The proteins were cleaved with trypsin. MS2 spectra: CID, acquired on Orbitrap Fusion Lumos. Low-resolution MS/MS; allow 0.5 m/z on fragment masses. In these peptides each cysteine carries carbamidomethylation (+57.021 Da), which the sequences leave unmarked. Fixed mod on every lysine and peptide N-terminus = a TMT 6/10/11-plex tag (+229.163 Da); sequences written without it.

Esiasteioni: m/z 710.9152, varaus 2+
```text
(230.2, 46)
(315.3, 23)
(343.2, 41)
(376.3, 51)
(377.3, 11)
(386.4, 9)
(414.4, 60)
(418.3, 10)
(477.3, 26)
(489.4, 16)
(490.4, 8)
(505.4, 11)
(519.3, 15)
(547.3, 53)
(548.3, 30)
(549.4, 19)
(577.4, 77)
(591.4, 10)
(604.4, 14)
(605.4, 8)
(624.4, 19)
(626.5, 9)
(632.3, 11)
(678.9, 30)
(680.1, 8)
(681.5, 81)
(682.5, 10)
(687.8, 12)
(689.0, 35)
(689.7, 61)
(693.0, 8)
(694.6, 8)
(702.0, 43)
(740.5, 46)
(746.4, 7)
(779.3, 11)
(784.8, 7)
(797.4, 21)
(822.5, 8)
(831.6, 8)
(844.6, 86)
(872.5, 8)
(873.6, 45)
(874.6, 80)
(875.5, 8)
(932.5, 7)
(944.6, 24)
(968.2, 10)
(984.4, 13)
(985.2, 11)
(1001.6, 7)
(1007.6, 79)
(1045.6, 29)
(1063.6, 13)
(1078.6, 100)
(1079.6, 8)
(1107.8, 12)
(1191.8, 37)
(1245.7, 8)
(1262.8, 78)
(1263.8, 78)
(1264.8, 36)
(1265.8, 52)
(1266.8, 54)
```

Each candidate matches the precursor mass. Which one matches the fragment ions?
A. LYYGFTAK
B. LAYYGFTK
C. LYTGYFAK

Choice B, LAYYGFTK. The b and y ion matches total 6 for A, 14 for B and 4 for C.

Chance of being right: 99%
Fragment ions: 315.3 [a1], 343.2 [b1], 376.3 [y1], 377.3 [y1 isotope], 386.4 [a2], 414.4 [b2], 477.3 [y2], 577.4 [b3], 624.4 [y3], 681.5 [y4], 682.5 [y4 isotope], 702.0 [parent-H2O 2+], 740.5 [b4], 797.4 [b5], 844.6 [y5], 944.6 [b6], 1007.6 [y6], 1045.6 [b7], 1078.6 [y7], 1079.6 [y7 isotope]